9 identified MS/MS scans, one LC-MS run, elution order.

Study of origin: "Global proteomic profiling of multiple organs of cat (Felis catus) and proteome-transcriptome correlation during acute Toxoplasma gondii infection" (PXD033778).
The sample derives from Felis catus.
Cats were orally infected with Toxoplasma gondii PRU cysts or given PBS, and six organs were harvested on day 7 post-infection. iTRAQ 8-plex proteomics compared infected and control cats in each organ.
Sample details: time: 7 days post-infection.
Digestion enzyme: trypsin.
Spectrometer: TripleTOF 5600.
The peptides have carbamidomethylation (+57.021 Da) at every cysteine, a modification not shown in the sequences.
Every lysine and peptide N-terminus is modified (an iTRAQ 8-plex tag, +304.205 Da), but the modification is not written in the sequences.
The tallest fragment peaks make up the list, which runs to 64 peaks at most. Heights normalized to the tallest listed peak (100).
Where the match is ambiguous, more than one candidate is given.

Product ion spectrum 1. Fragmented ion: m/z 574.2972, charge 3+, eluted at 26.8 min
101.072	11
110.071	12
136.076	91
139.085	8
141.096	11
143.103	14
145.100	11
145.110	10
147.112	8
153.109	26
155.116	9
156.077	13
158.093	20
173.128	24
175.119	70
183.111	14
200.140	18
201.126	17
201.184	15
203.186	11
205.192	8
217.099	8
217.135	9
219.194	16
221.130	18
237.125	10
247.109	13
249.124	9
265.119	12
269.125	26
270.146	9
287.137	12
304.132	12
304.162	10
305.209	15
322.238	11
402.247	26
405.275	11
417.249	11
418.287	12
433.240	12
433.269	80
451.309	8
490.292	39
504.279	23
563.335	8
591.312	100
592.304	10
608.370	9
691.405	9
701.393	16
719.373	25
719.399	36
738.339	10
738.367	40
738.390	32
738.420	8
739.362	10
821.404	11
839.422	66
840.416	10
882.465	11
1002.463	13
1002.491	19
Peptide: QGTQYTFSSIER
Reliability: 99%
Theoretical neutral mass: 1719.8735 Da | Mass error: -2.1 ppm | Share of listed intensity explained: 59% | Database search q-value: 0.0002
Matched peaks: 101.072: imm Q, 136.076: imm Y, 158.093: y1-NH3, 173.128: int. SI-CO, 175.119: y1, 183.111: int. SI-H2O, 201.126: int. SI, 221.130: int. TF-CO, 237.125: int. YT-CO, 247.109: int. YT-H2O, 249.124: int. TF, 265.119: int. YT, 287.137: y2-NH3, 304.162: y2, 405.275: a1, 417.249: y3, 433.269: b1, 490.292: b2, 504.279: y4, 591.312: y5, 691.405: a4, 701.393: b4-H2O, 719.399: b4, 839.422: y7, 882.465: b5, 1002.491: y8

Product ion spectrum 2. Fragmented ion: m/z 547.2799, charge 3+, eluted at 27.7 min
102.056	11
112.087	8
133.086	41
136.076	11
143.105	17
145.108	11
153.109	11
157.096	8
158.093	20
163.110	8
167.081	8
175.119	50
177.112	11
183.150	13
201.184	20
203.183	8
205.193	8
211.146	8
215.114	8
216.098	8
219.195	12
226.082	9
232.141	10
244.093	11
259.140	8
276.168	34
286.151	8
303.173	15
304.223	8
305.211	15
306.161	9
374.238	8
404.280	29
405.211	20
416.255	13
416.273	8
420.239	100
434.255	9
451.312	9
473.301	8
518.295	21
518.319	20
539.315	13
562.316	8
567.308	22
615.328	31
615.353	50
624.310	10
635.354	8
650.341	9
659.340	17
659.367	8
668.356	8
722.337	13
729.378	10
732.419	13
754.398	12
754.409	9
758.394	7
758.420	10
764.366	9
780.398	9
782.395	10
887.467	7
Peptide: SVSGPSVGVMEMR
Reliability: 90%
Theoretical neutral mass: 1638.8376 Da | Mass error: -12.0 ppm | Share of listed intensity explained: 16% | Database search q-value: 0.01
Matched peaks: 102.056: imm E, 112.087: imm R-NH3, 158.093: y1-NH3, 175.119: y1, 305.211: tag ion, 306.161: y2, 473.301: b2-H2O, 635.354: b4, 722.337: y6, 732.419: b5

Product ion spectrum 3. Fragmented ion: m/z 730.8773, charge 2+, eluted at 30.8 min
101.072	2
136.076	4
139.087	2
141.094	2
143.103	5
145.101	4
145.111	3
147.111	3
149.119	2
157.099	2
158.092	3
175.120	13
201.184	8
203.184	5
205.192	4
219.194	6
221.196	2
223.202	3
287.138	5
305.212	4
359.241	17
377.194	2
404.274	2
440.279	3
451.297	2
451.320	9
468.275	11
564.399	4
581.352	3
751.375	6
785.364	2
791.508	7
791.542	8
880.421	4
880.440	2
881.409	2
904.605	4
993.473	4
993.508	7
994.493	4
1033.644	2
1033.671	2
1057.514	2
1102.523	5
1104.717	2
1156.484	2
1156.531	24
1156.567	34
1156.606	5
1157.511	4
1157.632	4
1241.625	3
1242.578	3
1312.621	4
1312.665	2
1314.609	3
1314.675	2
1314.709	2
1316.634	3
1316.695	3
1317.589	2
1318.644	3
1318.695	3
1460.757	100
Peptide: YLENYDAIR
Reliability: 90%
Theoretical neutral mass: 1459.7614 Da | Mass error: -14.6 ppm | Share of listed intensity explained: 26% | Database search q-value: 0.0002
Matched peaks: 136.076: imm Y, 158.092: y1-NH3, 175.120: y1, 305.212: tag ion, 359.241: y3, 440.279: a1, 468.275: b1, 581.352: b2, 751.375: y6, 880.421: y7, 993.508: y8, 1102.523: b6, 1156.531: b7-NH3

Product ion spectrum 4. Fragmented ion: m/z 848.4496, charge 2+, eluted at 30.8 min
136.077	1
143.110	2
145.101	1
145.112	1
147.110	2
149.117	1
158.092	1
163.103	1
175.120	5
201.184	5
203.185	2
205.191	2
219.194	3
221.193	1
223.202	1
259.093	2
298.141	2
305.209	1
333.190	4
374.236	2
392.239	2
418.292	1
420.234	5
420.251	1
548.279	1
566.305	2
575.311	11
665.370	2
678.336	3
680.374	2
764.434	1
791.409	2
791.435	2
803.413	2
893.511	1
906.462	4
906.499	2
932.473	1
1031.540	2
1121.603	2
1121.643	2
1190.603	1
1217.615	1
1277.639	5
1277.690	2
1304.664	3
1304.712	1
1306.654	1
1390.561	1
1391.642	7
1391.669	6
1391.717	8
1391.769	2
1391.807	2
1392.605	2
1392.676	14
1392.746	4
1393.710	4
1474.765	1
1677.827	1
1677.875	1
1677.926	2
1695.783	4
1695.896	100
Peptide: SSSVVELDLEGTR
Reliability: 99%
Theoretical neutral mass: 1694.8993 Da | Mass error: -8.7 ppm | Share of listed intensity explained: 53% | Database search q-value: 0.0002
Matched peaks: 158.092: y1-NH3, 175.120: y1, 305.209: tag ion, 333.190: y3, 392.239: b1, 566.305: b3, 575.311: y5, 665.370: b4, 764.434: b5, 803.413: y7, 932.473: y8, 1031.540: y9, 1121.603: b8, 1217.615: y11, 1304.664: y12, 1695.896: precursor

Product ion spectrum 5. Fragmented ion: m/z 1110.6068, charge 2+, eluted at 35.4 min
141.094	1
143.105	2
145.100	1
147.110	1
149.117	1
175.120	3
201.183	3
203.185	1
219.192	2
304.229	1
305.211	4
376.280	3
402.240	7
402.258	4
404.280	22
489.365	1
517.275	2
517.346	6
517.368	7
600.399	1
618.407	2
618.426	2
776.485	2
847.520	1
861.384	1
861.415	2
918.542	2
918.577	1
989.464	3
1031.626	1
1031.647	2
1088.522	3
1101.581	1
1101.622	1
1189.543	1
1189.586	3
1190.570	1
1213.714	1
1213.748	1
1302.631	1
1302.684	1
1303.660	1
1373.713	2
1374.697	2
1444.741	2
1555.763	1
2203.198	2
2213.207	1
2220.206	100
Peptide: VLTGTAALTVQSQEDNLR
Reliability: 99%
Theoretical neutral mass: 2219.2064 Da | Mass error: -3.3 ppm | Share of listed intensity explained: 34% | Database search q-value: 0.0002
Matched peaks: 175.120: y1, 376.280: a1, 402.240: y3, 404.280: b1, 489.365: a2, 517.275: y4, 517.368: b2, 600.399: b3-H2O, 618.407: b3, 776.485: b5, 847.520: b6, 861.415: y7, 918.542: b7, 989.464: y8, 1031.647: b8, 1088.522: y9, 1101.622: precursor-H2O²⁺, 1189.586: y10, 1213.748: b10-H2O, 1302.684: y11, 1373.713: y12, 1444.741: y13

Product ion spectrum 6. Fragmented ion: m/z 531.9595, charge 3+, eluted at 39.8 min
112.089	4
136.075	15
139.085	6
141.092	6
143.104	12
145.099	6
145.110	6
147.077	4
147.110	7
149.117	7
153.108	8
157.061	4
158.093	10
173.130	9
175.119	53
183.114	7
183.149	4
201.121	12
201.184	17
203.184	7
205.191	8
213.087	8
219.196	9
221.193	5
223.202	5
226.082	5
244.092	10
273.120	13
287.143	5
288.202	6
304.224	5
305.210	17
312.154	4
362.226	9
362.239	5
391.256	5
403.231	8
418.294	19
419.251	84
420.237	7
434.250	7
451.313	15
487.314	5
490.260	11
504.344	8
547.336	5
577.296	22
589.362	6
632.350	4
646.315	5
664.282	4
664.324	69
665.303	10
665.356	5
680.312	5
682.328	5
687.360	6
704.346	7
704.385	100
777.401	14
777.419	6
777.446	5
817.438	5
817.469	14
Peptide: NIGDLLSSSIDR
Reliability: 99%
Theoretical neutral mass: 1592.8677 Da | Mass error: -6.9 ppm | Share of listed intensity explained: 60% | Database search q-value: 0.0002
Matched peaks: 158.093: y1-NH3, 173.130: int. LS-CO, 175.119: y1, 183.114: int. LS-H2O, 201.121: int. LS, 273.120: y2-NH3, 305.210: tag ion, 391.256: a1, 403.231: y3, 419.251: b1, 490.260: y4, 504.344: a2, 577.296: y5, 589.362: b3, 646.315: y6-H2O, 664.324: y6, 687.360: b4-NH3, 704.385: b4, 777.401: y7, 817.469: b5

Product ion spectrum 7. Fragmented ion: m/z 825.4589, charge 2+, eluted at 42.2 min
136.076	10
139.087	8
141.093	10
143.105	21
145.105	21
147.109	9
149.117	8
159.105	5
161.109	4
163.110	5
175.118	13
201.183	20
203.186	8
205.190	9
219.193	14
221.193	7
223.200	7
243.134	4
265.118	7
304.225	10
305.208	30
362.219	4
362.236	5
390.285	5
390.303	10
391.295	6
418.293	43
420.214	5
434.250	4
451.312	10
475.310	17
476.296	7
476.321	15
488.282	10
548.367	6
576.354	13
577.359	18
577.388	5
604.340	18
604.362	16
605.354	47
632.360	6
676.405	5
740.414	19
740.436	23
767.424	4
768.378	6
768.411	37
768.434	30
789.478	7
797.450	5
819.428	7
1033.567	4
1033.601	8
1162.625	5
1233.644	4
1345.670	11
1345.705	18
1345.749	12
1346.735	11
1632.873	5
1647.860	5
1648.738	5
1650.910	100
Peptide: GNSIIMLEALER
Reliability: 90%
Theoretical neutral mass: 1648.9125 Da | Mass error: -5.6 ppm | Share of listed intensity explained: 6% | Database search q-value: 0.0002
Matched peaks: 175.118: y1, 362.236: b1, 488.282: y4, 676.405: b4, 789.478: b5, 1033.601: b7, 1162.625: b8

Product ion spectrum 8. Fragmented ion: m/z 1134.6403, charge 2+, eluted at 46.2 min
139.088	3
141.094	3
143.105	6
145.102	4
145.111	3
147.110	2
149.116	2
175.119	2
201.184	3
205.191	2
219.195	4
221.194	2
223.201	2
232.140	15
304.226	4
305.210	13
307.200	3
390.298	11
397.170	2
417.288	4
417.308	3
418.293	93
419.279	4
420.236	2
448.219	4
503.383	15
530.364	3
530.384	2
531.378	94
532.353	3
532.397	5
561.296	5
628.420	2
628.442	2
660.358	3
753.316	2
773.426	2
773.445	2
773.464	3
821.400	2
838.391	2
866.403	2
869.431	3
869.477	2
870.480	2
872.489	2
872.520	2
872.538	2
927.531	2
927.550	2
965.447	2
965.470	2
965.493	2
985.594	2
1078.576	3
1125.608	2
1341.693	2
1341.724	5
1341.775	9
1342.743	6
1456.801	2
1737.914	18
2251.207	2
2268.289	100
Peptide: LLPPSDNNQIVLVITDGR
Reliability: 99%
Theoretical neutral mass: 2267.2792 Da | Mass error: -5.8 ppm | Share of listed intensity explained: 76% | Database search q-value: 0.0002
Matched peaks: 175.119: y1, 232.140: y2, 305.210: tag ion, 390.298: a1, 397.170: int. PPSD, 418.293: b1, 448.219: y4, 503.383: a2, 531.378: b2, 561.296: y5, 628.442: b3, 660.358: y6, 773.445: y7, 869.477: y16²⁺, 872.520: y8, 927.550: b6, 985.594: y9, 1341.724: y12, 1456.801: y13, 1737.914: y16, 2268.289: precursor

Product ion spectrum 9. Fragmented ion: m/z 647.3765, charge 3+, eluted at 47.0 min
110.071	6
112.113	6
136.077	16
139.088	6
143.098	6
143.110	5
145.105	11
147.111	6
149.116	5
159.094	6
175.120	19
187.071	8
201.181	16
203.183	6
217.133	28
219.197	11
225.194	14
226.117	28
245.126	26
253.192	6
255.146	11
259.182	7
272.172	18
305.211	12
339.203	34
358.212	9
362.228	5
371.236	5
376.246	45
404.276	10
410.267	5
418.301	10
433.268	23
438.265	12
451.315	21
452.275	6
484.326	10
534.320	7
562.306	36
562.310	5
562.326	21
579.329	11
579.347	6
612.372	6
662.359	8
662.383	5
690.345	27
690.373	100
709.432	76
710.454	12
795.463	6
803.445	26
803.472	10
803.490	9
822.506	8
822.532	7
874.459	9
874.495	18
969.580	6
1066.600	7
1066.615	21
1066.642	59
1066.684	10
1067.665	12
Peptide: AGEQLAPFLPQLVPR
Reliability: 99%
Theoretical neutral mass: 1939.1198 Da | Mass error: -6.2 ppm | Share of listed intensity explained: 60% | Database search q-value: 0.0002
Matched peaks: 175.120: y1, 187.071: int. GE, 217.133: int. PF-CO, 226.117: int. PQ, 245.126: int. PF, 255.146: y2-NH3, 272.172: y2, 305.211: tag ion, 339.203: int. LPQ, 358.212: int. PFL, 371.236: y3, 376.246: b1, 433.268: b2, 438.265: int. PQLV, 484.326: y4, 534.320: a3, 562.310: b3, 612.372: y5, 690.373: b4, 709.432: y6, 803.445: b5, 822.532: y7, 874.495: b6, 969.580: y8, 1066.642: y9